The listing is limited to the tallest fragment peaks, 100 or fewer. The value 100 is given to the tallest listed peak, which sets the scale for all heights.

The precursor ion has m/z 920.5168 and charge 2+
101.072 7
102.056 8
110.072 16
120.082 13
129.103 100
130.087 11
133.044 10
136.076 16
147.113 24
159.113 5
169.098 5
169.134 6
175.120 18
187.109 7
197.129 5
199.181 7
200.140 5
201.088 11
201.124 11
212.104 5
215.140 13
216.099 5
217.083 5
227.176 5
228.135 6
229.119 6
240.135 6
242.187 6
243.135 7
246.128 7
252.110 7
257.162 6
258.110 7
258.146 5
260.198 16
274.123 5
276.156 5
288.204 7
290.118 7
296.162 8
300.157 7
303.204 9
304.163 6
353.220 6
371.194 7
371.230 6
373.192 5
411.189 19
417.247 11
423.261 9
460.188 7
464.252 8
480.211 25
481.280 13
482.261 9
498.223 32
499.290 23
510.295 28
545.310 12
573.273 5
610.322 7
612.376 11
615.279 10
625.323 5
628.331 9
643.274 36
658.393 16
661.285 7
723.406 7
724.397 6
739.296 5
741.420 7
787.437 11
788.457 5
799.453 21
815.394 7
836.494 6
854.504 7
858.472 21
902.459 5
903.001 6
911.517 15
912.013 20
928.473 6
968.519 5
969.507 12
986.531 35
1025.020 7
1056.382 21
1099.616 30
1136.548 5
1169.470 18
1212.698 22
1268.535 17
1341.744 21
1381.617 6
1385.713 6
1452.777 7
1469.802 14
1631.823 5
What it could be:
#1 ELKQELIQAEIQNGVK | 99%
Modifications: none | Mass error: +4.8 ppm | Protein match: Aminoacyl tRNA synthase complex-interacting multifunctional protein 1 (AIMP1, Q12904) | Location: 61-76 | Taxon: Homo sapiens | Precursor neutral mass: 1839.019 Da | Order not fixed by the main ion series: E1-L2, G14-V15
Matched peaks: 101.072 imm. Q, 102.056 a1, 129.103 y1-H2O, 130.087 y1-NH3, 147.113 y1, 215.140 a2, 243.135 b2, 303.204 y3, 353.220 b3-H2O, 371.194 int(QEL), 371.230 b3, 417.247 y4, 481.280 b4-H2O, 482.261 b4-NH3, 499.290 b4, 545.310 y5, 610.322 b5-H2O, 628.331 b5, 658.393 y6, 723.406 b6-H2O, 724.397 b6-NH3, 741.420 b6, 787.437 y7, 799.453 y14 2+, 836.494 b7-H2O, 854.504 b7, 858.472 y8, 911.517 prec-H2O 2+, 912.013 prec-NH3 2+, 968.519 y9-H2O, 969.507 y9-NH3, 986.531 y9, 1099.616 y10, 1212.698 y11, 1341.744 y12, 1452.777 y13-NH3, 1469.802 y13

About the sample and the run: The sample was obtained from Homo sapiens. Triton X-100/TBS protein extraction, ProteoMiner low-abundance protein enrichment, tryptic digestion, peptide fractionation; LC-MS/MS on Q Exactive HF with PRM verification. Conditions of this sample: material: kidney tissue; method: LC-MS/MS, Q Exactive HF. The data were collected using HCD fragmentation.